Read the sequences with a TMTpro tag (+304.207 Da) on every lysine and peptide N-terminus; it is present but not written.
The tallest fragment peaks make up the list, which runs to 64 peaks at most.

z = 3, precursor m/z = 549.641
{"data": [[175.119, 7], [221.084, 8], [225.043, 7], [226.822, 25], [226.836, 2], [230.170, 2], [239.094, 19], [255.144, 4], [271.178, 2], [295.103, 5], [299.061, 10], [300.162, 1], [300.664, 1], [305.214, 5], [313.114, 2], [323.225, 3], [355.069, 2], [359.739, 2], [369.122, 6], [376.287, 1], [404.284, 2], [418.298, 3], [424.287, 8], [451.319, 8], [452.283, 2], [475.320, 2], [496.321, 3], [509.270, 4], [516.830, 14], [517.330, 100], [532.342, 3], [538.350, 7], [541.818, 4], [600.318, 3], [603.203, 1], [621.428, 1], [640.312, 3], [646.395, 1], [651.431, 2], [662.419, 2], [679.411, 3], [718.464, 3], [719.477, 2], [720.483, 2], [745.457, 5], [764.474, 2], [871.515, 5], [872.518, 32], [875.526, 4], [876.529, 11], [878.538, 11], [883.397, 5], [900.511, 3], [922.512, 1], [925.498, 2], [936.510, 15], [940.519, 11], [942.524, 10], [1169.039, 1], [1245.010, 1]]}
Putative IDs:
  GM[Oxidation]MQDLLSK - fairly high
Chemical formula: C58[13C]14H125N13[15N]4O21S2 | Intensity explained: 8% | Cleavages seen: 6 of 8 | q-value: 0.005 | Protein match: Type I restriction-modification system, S subunit (hsdS, Q6MH62) | Location: 191-199 | Organism: Bdellovibrio bacteriovorus | Residues the ladder does not order: G1-M2, Q4-D5
Ion assignments:
- 451.319: y1
- 538.350: y2
- 883.397: b5
- 305.214: intact tag
- 509.270: b2
- 640.312: b3
- 651.431: y3

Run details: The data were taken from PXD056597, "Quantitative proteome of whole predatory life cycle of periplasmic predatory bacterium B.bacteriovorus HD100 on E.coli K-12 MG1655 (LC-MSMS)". Taxon: Bdellovibrio bacteriovorus HD100. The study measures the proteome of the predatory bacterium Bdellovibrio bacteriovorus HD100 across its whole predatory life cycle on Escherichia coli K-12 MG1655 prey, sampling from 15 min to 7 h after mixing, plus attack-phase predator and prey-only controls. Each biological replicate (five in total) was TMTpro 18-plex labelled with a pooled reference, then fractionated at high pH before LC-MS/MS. Conditions of this sample: strain: HD100 and K-12 MG1655; material: cell pellet; genotype: wild type; medium: Ca/HEPES buffer. Enzyme used for proteolysis: trypsin. Tandem mass spectra were obtained on Orbitrap Fusion Lumos.